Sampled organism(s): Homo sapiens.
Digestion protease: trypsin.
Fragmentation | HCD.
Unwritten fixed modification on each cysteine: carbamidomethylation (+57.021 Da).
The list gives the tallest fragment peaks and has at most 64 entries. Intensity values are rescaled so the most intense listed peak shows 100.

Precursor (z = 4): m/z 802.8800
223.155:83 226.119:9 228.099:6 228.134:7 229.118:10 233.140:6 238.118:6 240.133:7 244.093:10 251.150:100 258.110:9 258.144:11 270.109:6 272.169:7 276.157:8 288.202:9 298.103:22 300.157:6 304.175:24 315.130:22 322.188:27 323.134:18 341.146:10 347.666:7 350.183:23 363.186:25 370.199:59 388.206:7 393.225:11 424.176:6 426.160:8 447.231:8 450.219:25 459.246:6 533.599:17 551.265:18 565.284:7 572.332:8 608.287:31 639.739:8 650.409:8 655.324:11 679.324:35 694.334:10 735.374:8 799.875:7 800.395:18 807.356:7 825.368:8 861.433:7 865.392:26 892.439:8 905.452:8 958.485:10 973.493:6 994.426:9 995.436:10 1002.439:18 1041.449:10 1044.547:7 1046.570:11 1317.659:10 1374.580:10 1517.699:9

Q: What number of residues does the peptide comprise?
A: Residue count: 30.

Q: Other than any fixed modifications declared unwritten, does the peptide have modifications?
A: Modifications to report: none.

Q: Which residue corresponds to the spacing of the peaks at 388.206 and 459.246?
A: The step is 71.040; alanine (A) has residue mass 71.037 and matches it.

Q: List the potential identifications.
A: HLHALAFDSRPSHEMTDGLVEGEAGTSSEK (99%)

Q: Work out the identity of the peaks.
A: 223.16 a(2), 229.12 internal-VE, 233.14 b(2)-H2O, 251.15 b(2), 258.11 internal-GEA, 258.14 y(2)-H2O, 276.16 y(2), 315.13 internal-GEAG, 322.19 b(6)^2, 363.19 y(3), 370.20 b(3)-H2O, 388.21 b(3), 393.23 internal-HALA, 450.22 y(4), 459.25 b(4), 533.60 b(14)^3, 551.27 y(5), 572.33 b(5), 608.29 y(6), 679.32 y(7), 735.37 b(13)^2, 865.39 y(9), 905.45 b(8), 994.43 y(10), 995.44 y(10) isotope

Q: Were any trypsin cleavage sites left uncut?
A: There are none.

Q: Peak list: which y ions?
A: y2, y3, y4, y5, y6, y7, y9 and y10.

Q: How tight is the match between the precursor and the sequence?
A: The theoretical value, m/z 802.8796, yields a relative error of +0.6 ppm.

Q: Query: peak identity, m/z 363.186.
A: Identity of m/z 363.186: y(3) - the last 3 residues (SEK), charge 1+.